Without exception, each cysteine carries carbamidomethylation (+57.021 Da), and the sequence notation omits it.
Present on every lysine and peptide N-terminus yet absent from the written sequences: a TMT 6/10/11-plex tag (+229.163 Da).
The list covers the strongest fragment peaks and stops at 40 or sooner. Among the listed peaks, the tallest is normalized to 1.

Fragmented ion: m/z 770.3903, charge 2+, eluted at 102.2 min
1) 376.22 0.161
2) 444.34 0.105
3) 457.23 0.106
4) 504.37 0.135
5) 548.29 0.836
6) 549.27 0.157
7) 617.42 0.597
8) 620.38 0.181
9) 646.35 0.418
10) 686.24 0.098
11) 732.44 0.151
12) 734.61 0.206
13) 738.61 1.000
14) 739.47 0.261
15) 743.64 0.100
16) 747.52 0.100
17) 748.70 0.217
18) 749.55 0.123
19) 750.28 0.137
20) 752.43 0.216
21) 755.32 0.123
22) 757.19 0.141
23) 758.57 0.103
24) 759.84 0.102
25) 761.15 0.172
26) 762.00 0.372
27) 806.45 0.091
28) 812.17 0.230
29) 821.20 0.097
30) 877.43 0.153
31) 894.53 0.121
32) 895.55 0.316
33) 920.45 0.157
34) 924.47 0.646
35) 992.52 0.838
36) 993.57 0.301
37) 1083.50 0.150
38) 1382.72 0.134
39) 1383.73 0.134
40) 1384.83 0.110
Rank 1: NLYWADTGTNR
Certainty: very high, 99%
Lower-ranked matches: none close
Calculated mass: 1538.7680 Da
Precursor mass error: -1.3 ppm
Bond coverage: 5 of 10
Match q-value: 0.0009
Ion assignments:
457.23,b2
548.29,y5
549.27,y5 13C
620.38,b3
806.45,b4
877.43,b5
920.45,y8
992.52,b6
993.57,b6 13C
1083.50,y9

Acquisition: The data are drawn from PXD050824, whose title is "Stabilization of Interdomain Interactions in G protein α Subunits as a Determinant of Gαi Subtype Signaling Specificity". Sample from Homo sapiens. Cleaved with trypsin. The measurements used Orbitrap Fusion as the mass spectrometer and CID for fragmentation. Fragment tolerance: 0.5 m/z.